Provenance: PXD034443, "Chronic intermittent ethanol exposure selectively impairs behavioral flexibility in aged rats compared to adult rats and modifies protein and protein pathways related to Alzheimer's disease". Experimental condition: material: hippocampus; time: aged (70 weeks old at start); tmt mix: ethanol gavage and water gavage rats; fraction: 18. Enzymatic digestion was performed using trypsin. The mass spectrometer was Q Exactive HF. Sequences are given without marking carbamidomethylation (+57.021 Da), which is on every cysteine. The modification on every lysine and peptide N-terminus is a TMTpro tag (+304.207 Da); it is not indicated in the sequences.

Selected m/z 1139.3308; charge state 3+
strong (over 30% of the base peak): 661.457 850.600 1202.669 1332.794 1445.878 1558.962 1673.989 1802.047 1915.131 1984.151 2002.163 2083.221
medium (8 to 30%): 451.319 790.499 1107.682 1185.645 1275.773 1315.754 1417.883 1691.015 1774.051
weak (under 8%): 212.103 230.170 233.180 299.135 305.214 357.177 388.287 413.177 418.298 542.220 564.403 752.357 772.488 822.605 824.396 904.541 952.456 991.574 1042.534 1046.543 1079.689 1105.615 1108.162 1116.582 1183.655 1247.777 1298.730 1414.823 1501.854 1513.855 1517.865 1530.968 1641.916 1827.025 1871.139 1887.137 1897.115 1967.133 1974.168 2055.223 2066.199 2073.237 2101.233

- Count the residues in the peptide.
  The peptide is 23 residues long.

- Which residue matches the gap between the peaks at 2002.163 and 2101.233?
  A gap of 99.070 fits valine (V), residue mass 99.068.

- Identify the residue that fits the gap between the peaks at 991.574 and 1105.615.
  The separation is 114.041, consistent with asparagine (N) at residue mass 114.043.

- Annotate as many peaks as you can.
  212.103 int(PN), 299.135 int(PNS), 305.214 cleaved tag, 357.177 int(IDQ), 413.177 int(PNSN), 418.298 b1, 451.319 y1, 542.220 int(PNSNE), 564.403 y2, 661.457 y3, 772.488 y4-H2O, 790.499 y4, 822.605 a2, 850.600 b2, 904.541 y5, 991.574 y6, 1079.689 a4, 1105.615 y7, 1107.682 b4, 1185.645 y8-NH3, 1202.669 y8, 1247.777 a6, 1275.773 b6, 1298.730 y9-NH3, 1315.754 y9, 1332.794 b7, 1414.823 y10, 1417.883 a8, 1445.878 b8, 1501.854 y11, 1530.968 a9, 1558.962 b9, 1673.989 b10, 1774.051 a11, 1802.047 b11, 1887.137 a12, 1897.115 b12-H2O, 1915.131 b12, 1974.168 a13, 1984.151 b13-H2O, 2002.163 b13, 2073.237 a14, 2083.221 b14-H2O, 2101.233 b14

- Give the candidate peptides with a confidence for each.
  LKPCPAGIIDQLSVIPNSNEPLK (confidence 99%)